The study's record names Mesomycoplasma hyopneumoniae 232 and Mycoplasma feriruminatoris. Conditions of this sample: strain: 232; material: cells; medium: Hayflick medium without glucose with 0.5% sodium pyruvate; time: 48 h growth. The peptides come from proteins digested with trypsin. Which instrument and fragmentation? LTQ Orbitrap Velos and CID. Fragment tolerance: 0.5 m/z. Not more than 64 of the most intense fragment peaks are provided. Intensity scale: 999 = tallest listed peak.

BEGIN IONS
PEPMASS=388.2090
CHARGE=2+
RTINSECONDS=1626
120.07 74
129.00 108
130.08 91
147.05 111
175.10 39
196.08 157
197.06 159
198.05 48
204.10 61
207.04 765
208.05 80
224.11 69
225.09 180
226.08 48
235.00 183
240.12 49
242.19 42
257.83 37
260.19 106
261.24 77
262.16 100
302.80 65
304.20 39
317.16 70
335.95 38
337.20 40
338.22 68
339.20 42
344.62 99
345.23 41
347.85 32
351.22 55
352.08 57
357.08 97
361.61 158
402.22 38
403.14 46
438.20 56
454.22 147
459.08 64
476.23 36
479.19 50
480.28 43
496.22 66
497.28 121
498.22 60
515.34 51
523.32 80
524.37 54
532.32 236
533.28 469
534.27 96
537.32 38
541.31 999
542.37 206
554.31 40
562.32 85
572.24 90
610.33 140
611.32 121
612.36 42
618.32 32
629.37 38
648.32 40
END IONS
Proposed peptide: SFSHIGK [confident, 99%]
Explained intensity: 43%
Bond coverage: 6 of 6
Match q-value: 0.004
Protein: Dihydrolipoyl dehydrogenase (pdhD, Q600F1)
Position in protein: 528-534
Organism: Mesomycoplasma hyopneumoniae
Assigned peaks: immonium F at 120.07 | y1-H2O at 129.00 | y1 at 147.05 | y2 at 204.10 | a2 at 207.04 | b2 at 235.00 | y3 at 317.16 | y6++ at 344.62 | y4 at 454.22 | b4 at 459.08 | y5 at 541.31 | y5 M+1 at 542.37 | b5-H2O at 554.31 | b5 at 572.24 | b6 at 629.37